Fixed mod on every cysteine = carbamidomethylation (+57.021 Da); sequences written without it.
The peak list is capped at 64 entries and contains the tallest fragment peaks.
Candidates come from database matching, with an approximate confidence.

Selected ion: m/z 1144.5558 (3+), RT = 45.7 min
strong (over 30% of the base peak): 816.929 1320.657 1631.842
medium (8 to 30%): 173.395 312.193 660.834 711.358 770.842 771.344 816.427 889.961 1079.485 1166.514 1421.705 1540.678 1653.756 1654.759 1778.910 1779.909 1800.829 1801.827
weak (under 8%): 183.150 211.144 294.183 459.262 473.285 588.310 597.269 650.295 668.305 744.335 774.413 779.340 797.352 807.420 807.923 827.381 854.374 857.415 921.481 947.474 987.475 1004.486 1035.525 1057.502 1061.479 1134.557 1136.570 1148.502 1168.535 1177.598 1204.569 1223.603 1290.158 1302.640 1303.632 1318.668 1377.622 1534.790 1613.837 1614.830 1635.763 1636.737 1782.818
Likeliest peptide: GGTAYFAEGPGASPNYIFPLTPSTNFSVDNLAR (confidence 0.99)
Molecular formula: C156H227N39O49
Matched intensity: 87%
Bonds covered: 20 of 32
Protein's organism: Ferrimicrobium acidiphilum
Neutral mass: 3430.646 Da
What each peak is: 183.150 [internal-PL-CO], 211.144 [internal-PL], 294.183 [internal-PLT-H2O], 312.193 [internal-PLT], 459.262 [internal-FPLT], 473.285 [y(4)], 588.310 [y(5)], 597.269 [b(6)], 650.295 [b(7)-H2O], 660.834 [y(12)^2+], 668.305 [b(7)], 711.358 [y(13)^2+], 774.413 [y(7)], 779.340 [b(8)-H2O], 797.352 [b(8)], 807.420 [y(15)-H2O^2+], 807.923 [y(15)-H2O^2+ isotope], 816.427 [y(15)^2+], 816.929 [y(15)^2+ isotope], 854.374 [b(9)], 889.961 [y(16)^2+], 921.481 [y(8)], 1035.525 [y(9)], 1061.479 [b(12)-H2O], 1079.485 [b(12)], 1136.570 [y(10)], 1148.502 [b(13)-H2O], 1166.514 [b(13)], 1223.603 [y(11)], 1302.640 [y(12)-H2O], 1303.632 [y(12)-NH3], 1320.657 [y(12)], 1377.622 [b(15)], 1421.705 [y(13)], 1534.790 [y(14)], 1540.678 [b(16)], 1613.837 [y(15)-H2O], 1614.830 [y(15)-NH3], 1631.842 [y(15)], 1635.763 [b(17)-H2O], 1636.737 [b(17)-NH3], 1653.756 [b(17)], 1654.759 [b(17) isotope], 1778.910 [y(16)], 1779.909 [y(16) isotope], 1782.818 [b(18)-H2O], 1800.829 [b(18)], 1801.827 [b(18) isotope]

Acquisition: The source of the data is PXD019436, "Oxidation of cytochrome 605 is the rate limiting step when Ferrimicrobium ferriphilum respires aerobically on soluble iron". Sampled organism(s): Ferrimicrobium acidiphilum DSM 19497. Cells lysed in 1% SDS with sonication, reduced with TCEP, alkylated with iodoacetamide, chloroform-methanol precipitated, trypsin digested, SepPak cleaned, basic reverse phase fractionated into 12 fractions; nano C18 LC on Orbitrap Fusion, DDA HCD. Recorded for this sample: run type: fraction series; strain: DSM 19497; material: cells; fraction: basic reverse phase fraction 06. Digestion of the proteins employed trypsin. How were the spectra acquired? On Orbitrap Fusion, using HCD.